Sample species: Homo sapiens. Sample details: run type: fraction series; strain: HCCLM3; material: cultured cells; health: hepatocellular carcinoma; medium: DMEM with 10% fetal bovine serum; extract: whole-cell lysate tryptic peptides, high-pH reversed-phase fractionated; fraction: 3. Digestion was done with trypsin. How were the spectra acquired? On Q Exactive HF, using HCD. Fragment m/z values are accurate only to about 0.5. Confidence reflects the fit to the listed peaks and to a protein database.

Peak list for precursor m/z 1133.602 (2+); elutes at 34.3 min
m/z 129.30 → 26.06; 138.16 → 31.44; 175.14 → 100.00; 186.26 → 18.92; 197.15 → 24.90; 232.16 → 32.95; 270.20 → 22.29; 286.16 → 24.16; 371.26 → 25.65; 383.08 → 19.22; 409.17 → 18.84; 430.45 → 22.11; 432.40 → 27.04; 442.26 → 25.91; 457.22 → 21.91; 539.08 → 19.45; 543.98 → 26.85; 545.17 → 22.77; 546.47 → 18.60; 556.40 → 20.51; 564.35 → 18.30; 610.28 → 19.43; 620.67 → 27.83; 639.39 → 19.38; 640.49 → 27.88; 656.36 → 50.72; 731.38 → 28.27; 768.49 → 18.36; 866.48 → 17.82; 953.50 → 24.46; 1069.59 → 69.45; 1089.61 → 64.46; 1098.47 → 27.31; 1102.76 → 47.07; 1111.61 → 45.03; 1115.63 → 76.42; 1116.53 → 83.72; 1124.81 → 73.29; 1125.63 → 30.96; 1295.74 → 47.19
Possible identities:
#1 RKELEEVSPETPVVPATTQR (confidence 60%)
Neutral mass: 2265.189 Da
Fragment assignments:
129.30,a1+
175.14,y1+
286.16,y2-NH3+
639.39,b5-NH3+
656.36,b5+
768.49,b6-NH3+
866.48,b7-H2O+
953.50,b8-H2O+
1069.59,y10+
1124.81,precursor-H2O++
1295.74,y12+